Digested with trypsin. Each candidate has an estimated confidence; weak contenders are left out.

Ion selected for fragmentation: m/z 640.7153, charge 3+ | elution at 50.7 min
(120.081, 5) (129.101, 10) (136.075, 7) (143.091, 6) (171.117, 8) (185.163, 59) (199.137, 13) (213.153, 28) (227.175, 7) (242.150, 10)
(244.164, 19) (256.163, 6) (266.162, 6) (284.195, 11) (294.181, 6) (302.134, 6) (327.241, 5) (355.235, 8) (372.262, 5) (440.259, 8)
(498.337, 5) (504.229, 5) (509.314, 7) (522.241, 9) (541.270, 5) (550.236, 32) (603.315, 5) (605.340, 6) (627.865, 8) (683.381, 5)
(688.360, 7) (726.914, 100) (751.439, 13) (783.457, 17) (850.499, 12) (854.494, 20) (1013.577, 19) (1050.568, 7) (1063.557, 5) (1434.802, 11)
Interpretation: IVAALPTIQYVLEHKPK [0.99]
Elemental formula: C91H150N22O23; Calculated monoisotopic mass: 1919.1244 Da; Backbone bonds with an ion: 11 of 16; Measured neutral mass: 1919.124 Da; Residues the ladder does not order: I1-V2, P6-T7, I8-Q9, L12-E13, P16-K17
Fragment annotation:
ion	m/z
y1-H2O	129.101
imm. Y	136.075
a2	185.163
int IQ	242.150
y2	244.164
int HK	266.162
b3	284.195
a4	327.241
b4	355.235
y3	372.262
y4	509.314
int PTIQY	603.315
y10 2+	627.865
y12 2+	726.914
y6	751.439
y13 2+	783.457
y7	850.499
y15 2+	854.494
y8	1013.577
y12-H2O	1434.802